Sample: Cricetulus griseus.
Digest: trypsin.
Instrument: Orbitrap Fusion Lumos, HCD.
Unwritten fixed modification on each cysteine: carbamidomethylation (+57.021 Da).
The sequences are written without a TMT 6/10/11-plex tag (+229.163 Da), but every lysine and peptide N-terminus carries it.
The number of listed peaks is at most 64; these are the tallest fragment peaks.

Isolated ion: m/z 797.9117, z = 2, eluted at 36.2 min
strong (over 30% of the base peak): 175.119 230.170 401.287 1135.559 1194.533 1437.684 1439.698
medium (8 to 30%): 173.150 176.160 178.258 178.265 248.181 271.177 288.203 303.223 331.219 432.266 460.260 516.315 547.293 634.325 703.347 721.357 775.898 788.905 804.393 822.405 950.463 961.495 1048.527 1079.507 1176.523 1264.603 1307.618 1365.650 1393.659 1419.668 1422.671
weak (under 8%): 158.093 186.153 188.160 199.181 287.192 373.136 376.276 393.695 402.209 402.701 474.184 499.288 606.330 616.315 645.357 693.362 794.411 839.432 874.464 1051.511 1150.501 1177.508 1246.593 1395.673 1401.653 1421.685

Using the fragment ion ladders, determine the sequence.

The precursor ion at m/z 797.9117 carries charge 2+, so its neutral mass is 1593.809 Da.

y series, read from the C-terminus, starting from water plus a proton (19.018):
y1 175.119: +156.101 = R
y2 288.203: +113.084 = L/I
y3 401.287: +113.084 = L/I
y4 516.315: +115.028 = D
y5 645.357: +129.042 = E
y7 874.464: +229.107 = maybe Q + T; order not shown
y8 961.495: +87.031 = S
y9 1048.527: +87.032 = S
y10 1135.559: +87.032 = S
y11 1264.603: +129.044 = E
What is left from the last y ion to MH+: 330.21 = T with the terminal +229.16

b-ion ladder, read starting at the N-terminus, from a single proton (1.007):
b1 331.219: +330.212 = T with the terminal +229.16
b2 460.260: +129.041 = E
b3 547.293: +87.033 = S
b4 634.325: +87.032 = S
b5 721.357: +87.032 = S
b6 822.405: +101.048 = T
b7 950.463: +128.058 = Q
b8 1079.507: +129.044 = E
b9 1194.533: +115.026 = D
b10 1307.618: +113.085 = L/I
Final b -> MH+ less water: 269.19 = maybe L/I + R; order not shown

The match is TESSSTQEDIIR (calculated mass 1593.805 Da). The ladders do not distinguish L from I.

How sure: 99%
Fragment assignments: {"b9": 1194.533, "y3": 401.287, "whole tag": 230.170, "y1": 175.119, "y10": 1135.559, "b2": 460.260, "y11": 1264.603, "b5": 721.357, "b6": 822.405, "y4": 516.315, "parent-H2O++": 788.905, "y2-NH3": 271.177, "b4": 634.325, "y9": 1048.527, "b1": 331.219, "b7": 950.463, "b3": 547.293, "a1": 303.223, "b10": 1307.618, "y8": 961.495, "b5-H2O": 703.347, "b8": 1079.507, "b6-H2O": 804.393, "a2": 432.266, "b9-H2O": 1176.523, "y2": 288.203, "y1-NH3": 158.093, "y11-H2O": 1246.593, "a4": 606.330, "y7": 874.464, "internal QED": 373.136, "y5": 645.357, "b9-NH3": 1177.508, "b4-H2O": 616.315, "a5": 693.362, "a6": 794.411, "y4-NH3": 499.288, "internal TQED": 474.184, "a8": 1051.511}